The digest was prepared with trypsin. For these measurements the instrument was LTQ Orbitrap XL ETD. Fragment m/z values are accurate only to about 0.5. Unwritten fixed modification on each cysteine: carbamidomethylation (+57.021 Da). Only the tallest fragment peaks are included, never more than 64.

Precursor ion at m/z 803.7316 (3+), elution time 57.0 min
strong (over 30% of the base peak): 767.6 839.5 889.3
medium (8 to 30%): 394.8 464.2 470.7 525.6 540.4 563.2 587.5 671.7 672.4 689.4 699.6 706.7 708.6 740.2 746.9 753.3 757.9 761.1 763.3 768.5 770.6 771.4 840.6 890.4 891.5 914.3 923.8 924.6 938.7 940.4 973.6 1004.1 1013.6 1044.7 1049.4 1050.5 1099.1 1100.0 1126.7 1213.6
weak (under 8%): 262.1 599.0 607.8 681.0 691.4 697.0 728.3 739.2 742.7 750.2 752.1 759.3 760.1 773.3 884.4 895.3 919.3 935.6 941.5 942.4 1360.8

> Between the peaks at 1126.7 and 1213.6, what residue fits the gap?
The spacing of 86.9 matches serine (S), whose residue mass is 87.0.

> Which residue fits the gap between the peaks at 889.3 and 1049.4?
The gap amounts to 160.1; the matching residue is cysteine (C) with carbamidomethylation at residue mass 160.0.

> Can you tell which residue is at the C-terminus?
Arginine, symbol R.

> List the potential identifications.
IVLDVKDTELSFCTPQVCER (prob. 99%)

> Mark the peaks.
{"464.2": "y3", "563.2": "y4", "691.4": "y5", "394.8": "y6^2", "889.3": "y7", "1049.4": "y8", "763.3": "y12^2", "935.6": "y15^2", "1099.1": "y18^2", "540.4": "b5", "884.4": "b8", "1013.6": "b9", "1126.7": "b10", "1213.6": "b11", "607.8": "b11^2", "1360.8": "b12", "681.0": "b12^2", "761.1": "b13^2", "923.8": "b16^2", "973.6": "b17^2", "890.4": "y7 iso1"}

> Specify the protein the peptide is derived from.
Heat shock protein (TCDM_01572, V5DQB4), residues 290 to 309.

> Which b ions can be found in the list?
b5, b8, b9, b10, b11, b12, b13, b16 and b17.

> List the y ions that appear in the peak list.
y3, y4, y5, y6, y7, y8, y12, y15 and y18.

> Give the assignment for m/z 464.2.
The peak at m/z 464.2 is assigned to y3, which represents the last 3 residues (CER), charge 1+.